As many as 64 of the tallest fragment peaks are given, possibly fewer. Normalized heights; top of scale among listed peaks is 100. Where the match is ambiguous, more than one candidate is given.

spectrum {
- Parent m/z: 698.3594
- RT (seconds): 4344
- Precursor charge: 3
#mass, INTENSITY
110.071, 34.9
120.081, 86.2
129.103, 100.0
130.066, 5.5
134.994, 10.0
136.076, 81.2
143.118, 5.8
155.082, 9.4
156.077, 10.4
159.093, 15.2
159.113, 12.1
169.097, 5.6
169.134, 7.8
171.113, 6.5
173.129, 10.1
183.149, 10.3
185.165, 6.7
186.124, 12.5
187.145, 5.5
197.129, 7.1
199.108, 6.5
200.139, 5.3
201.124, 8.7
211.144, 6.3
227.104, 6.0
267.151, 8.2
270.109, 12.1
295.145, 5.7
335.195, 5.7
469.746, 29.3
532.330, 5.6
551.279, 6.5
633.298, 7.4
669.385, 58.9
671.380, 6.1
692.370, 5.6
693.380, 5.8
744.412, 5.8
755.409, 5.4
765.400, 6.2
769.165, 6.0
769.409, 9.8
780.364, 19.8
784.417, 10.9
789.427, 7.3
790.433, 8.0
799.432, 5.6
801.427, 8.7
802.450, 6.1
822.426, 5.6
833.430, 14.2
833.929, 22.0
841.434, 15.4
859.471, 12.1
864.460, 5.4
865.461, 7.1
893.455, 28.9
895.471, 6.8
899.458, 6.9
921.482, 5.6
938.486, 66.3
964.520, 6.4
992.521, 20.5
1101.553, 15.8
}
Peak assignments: 156.077 y(1) +H, 669.385 y(5), 335.195 y(5)^2, 784.417 y(6) +D, 841.434 y(7) +G, 938.486 y(8) +P, 469.746 y(8)^2, 1101.553 y(9) +Y, 551.279 y(9)^2, 633.298 b(7), 780.364 b(8) +F, 893.455 b(9) +L, 992.521 b(10) +V, 120.081 b(3)-H2O^2, 865.461 a(9), 155.082 internal PG, 183.149 internal PL-CO, 186.124 internal GK, 211.144 internal PL, 270.109 internal PGD, 110.071 H immonium, 136.076 Y immonium
Top candidate: AGKFGGDFLVYPGDPLRFH, 0.99
Formula: C100H141N25O25
Theoretical neutral mass: 2092.0530 Da
Mass error: +1.6 ppm
Intensity explained: 57%
Organism: Homo sapiens
Stretches of unproven order: A1-D7, P15-F18

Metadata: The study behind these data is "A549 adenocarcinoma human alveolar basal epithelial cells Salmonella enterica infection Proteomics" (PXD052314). The study covers Escherichia coli and Homo sapiens. Experimental condition: strain: A549; material: cells. Peptides analyzed as is, no protease digest. Data were collected with HCD fragmentation on Orbitrap Exploris 480.